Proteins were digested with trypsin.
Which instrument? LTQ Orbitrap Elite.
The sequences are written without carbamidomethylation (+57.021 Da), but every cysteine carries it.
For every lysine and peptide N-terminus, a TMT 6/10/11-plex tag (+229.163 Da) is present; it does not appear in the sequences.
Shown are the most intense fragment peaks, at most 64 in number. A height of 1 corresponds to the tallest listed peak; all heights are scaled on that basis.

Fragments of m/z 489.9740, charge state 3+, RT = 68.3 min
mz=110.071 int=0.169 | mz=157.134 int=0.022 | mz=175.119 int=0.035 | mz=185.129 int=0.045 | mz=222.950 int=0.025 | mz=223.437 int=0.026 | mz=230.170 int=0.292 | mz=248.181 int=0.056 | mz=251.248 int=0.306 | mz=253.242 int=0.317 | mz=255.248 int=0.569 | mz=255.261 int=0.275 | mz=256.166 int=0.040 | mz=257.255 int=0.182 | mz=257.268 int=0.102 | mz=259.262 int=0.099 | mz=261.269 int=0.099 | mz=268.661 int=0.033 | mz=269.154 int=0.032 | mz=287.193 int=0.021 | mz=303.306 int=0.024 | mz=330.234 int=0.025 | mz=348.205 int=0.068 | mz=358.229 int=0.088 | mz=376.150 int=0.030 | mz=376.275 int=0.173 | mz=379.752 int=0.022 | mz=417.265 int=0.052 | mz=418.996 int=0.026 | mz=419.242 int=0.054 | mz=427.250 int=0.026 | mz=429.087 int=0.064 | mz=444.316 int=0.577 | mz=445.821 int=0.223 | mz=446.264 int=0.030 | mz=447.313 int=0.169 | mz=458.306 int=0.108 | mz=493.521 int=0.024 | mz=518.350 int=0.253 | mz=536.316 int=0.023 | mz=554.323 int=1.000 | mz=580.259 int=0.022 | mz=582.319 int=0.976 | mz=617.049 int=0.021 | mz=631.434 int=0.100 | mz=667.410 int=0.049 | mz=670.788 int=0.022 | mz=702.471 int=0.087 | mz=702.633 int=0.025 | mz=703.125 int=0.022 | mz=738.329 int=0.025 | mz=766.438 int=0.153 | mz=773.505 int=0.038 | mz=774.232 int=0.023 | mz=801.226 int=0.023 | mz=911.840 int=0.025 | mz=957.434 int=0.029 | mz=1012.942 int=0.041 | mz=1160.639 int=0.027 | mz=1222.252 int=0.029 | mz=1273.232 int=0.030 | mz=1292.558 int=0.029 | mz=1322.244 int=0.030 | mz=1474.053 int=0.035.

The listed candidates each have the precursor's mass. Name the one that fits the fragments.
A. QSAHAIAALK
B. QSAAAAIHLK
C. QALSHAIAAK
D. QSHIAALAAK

Option D. Looking at matched b and y ions, we get 4 for A, 2 for B, 8 for C and 11 for D.

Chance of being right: 0.99
Peak identities:
* 110.071 = Imm-H
* 157.134 = internal-IA-CO
* 185.129 = internal-IA
* 230.170 = intact tag
* 256.166 = internal-IAA
* 330.234 = a1+
* 348.205 = b4++
* 358.229 = b1+
* 376.275 = y1+
* 417.265 = a2+
* 419.242 = b6++
* 427.250 = b2-H2O+
* 447.313 = y2+
* 518.350 = y3+
* 554.323 = a3+
* 582.319 = b3+
* 631.434 = y4+
* 702.471 = y5+
* 766.438 = b5+
* 773.505 = y6+